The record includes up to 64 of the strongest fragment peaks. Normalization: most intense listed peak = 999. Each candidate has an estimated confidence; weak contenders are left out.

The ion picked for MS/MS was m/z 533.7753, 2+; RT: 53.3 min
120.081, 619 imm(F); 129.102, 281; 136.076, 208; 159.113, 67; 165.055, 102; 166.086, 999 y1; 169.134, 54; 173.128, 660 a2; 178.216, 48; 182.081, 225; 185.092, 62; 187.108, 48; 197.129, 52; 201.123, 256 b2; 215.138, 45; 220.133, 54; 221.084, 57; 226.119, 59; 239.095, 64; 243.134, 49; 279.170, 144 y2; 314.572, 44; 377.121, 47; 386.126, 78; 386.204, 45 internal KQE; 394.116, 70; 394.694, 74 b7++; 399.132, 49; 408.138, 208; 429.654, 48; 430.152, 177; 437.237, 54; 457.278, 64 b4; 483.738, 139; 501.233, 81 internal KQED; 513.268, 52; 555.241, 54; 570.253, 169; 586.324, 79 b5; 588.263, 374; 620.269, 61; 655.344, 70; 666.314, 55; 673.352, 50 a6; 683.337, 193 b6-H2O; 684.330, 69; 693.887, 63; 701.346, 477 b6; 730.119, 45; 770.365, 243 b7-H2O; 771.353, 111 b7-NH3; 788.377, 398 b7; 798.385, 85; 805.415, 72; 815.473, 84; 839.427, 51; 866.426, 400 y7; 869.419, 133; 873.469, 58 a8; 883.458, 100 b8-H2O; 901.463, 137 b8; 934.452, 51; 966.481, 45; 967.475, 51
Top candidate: TVKQEDSLF - 99%
Modifications: none | Chemical formula: C47H75N11O17 | Calculated monoisotopic mass: 1065.5342 Da | Precursor mass error: +1.7 ppm | Intensity explained: 57% | Backbone bonds with an ion: 6 of 8 | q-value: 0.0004 | Source protein: YEATS domain-containing protein 2 (YEATS2, Q9ULM3) | Location: 550-558 | Species: Homo sapiens | Stretches of unproven order: T1-V2, K3-Q4

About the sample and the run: Organism: Homo sapiens. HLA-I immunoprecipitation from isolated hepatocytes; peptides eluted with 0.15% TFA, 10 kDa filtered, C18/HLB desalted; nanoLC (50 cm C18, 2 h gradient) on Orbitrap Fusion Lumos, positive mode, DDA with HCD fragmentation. The sample: extract: HLA-I bound peptides (immunoprecipitation). These peptides were analyzed without prior protease digestion. Instrument: Orbitrap Fusion Lumos, HCD.